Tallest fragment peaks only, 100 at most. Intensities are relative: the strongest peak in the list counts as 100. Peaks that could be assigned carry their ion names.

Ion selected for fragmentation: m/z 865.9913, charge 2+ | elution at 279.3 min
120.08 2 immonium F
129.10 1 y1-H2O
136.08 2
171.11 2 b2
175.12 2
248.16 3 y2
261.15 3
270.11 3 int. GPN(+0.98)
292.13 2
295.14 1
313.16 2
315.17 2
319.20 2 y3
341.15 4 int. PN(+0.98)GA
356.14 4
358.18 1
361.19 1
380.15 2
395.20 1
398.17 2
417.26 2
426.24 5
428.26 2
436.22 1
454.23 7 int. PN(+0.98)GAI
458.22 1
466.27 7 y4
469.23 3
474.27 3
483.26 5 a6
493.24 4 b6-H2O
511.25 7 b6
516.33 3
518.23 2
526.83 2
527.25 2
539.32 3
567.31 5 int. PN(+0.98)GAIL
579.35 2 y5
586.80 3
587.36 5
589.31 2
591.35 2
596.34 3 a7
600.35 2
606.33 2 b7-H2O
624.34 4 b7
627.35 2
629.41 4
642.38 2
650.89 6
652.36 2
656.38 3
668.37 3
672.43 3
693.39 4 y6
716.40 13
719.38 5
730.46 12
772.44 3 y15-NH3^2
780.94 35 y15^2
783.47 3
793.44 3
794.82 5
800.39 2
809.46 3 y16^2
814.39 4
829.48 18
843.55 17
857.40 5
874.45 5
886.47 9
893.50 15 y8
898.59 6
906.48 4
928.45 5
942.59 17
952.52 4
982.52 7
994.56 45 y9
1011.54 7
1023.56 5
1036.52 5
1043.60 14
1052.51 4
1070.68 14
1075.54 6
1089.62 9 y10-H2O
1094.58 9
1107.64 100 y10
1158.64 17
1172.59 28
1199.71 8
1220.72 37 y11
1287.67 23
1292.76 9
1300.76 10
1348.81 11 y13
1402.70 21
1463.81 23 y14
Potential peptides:
  LGPN(+0.98)GAILTSLNLFATK - 98%
Molecular formula: C79H131N19O24; Intensity explained: 46%; Cleavages seen: 13 of 16; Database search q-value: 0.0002; Precursor neutral mass: 1729.968 Da

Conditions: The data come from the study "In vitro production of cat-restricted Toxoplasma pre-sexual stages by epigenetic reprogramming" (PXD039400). The study's record names Homo sapiens and Toxoplasma gondii RH. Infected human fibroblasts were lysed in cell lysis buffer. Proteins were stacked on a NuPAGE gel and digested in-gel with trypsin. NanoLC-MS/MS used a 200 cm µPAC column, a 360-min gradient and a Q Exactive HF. Sample details: strain: RH AP2XII-1 mAID / AP2XI-2 mAID; material: infected human foreskin fibroblast cells; genotype: AP2XII-1 and AP2XI-2 conditional double knockdown (auxin-inducible degron); treatment: indole-3-acetic acid (AP2 depletion); time: 48 h; medium: DMEM with 10% fetal bovine serum. Proteins were digested with trypsin. The instrument used was Q Exactive HF.